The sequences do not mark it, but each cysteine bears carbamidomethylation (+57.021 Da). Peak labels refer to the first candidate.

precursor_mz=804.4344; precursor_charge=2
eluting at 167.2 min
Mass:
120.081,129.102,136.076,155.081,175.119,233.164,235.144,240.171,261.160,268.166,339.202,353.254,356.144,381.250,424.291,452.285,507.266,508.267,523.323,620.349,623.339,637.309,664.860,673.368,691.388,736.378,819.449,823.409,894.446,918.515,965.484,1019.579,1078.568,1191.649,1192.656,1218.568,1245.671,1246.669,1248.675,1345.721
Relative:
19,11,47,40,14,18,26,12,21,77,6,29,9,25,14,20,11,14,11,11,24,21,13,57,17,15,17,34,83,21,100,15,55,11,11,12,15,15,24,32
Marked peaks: 175.12 = y(1) +R, 508.27 = y(3) +WF, 637.31 = y(4) +E, 736.38 = y(5) +V, 823.41 = y(6) +S, 894.45 = y(7) +A, 965.48 = y(8) +A, 1078.57 = y(9) +L, 1191.65 = y(10) +L, 1248.68 = y(11) +G, 1345.72 = y(12) +P, 673.37 = y(12)++, 664.86 = y(12)-NH3++, 235.14 = a(2), 155.08 = internal-PG, 268.17 = internal-PGL, 381.25 = internal-PGLL, 452.29 = internal-PGLLA, 523.32 = internal-PGLLAA, 120.08 = F immonium, 136.08 = Y immonium, 1192.66 = y(10) isotope
Hits:
1. VYPGLLAASVEWFR [very strong]
PTMs: none; Calculated monoisotopic mass: 1606.8508 Da; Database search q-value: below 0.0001; From protein: Inorganic pyrophosphatase 1 (pyp-1, Q18680); Location: 321-334; Organism: Caenorhabditis elegans; Order taken from the database: V1-Y2, W12-F13
Probable co-eluting peptide: SQIGERPSAYEYIVQALFGQR [z=3] - 507.27 = y(4), 620.35 = y(5), 691.39 = y(6), 819.45 = y(7), 918.52 = y(8), 1218.57 = b(11)

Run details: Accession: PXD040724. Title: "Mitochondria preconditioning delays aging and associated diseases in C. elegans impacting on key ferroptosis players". The specimen is from Caenorhabditis elegans. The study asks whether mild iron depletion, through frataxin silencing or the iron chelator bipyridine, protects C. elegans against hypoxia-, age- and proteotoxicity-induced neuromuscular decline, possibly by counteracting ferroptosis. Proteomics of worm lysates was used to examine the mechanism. The sample: material: whole worms; extract: tryptic digest of worm lysate. Digest: trypsin. Acquisition instrument: Q Exactive.